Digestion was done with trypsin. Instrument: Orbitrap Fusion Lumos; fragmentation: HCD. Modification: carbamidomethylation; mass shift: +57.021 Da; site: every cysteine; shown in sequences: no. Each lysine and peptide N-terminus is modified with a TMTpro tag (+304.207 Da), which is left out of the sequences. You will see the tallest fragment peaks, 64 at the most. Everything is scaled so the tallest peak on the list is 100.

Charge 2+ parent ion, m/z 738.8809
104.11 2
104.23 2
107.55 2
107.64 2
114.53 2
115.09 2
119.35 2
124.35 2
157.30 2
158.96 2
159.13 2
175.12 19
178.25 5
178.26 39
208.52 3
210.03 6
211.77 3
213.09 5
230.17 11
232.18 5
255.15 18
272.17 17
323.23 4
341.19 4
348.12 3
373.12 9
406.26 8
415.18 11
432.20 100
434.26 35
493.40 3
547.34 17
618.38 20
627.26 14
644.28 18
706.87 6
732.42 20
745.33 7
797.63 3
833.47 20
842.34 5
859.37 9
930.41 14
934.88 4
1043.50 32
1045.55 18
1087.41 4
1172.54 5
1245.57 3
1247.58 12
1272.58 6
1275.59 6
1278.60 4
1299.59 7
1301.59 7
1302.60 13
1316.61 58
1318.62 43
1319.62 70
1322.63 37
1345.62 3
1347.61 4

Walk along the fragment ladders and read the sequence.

For precursor m/z 738.8809 and charge 2+: neutral mass 1475.747 Da.

y-ion ladder, read starting at the C-terminus, from H2O plus a proton (19.018):
y1 175.12: +156.10 = R
y2 272.17: +97.05 = P
y3 432.20: +160.03 = C(+57.02)
y5 644.28: +212.08 = possibly D + P (order not shown)
y6 745.33: +101.05 = T
y7 859.37: +114.04 = N
y8 930.41: +71.04 = A
y9 1043.50: +113.09 = L/I
From the final y ion to the whole peptide (MH+): 433.25 = E with the terminal +304.21

The b series is read from the N-terminus and starts from a proton (1.007):
b1 434.26: +433.25 = E with the terminal +304.21
b2 547.34: +113.08 = L/I
b3 618.38: +71.04 = A
b4 732.42: +114.04 = N
b5 833.47: +101.05 = T
b7 1045.55: +212.08 = possibly D + P (order not shown)
Between the last b ion and the whole peptide (MH+ - H2O): 413.19 = an unassigned stretch

What the steps support is ELANT<212.08>CPR; they leave the rest open. Read L as L or I.

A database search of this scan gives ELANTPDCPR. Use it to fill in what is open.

Gap 212.08 -> PD (212.080)
Whole peptide: calculated 1475.736 Da, measured 1475.747.

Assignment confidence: high
Peaks accounted for: y1 (175.12), y2 (272.17), y3 (432.20), y5 (644.28), y6 (745.33), y7 (859.37), y8 (930.41), y9 (1043.50), b1 (434.26), b2 (547.34), b3 (618.38), b4 (732.42), b5 (833.47), b7 (1045.55), y2-NH3 (255.15), y3-NH3 (415.18), y5-NH3 (627.26), y7-NH3 (842.34), a1 (406.26), int PD (213.09), int PDC (373.12)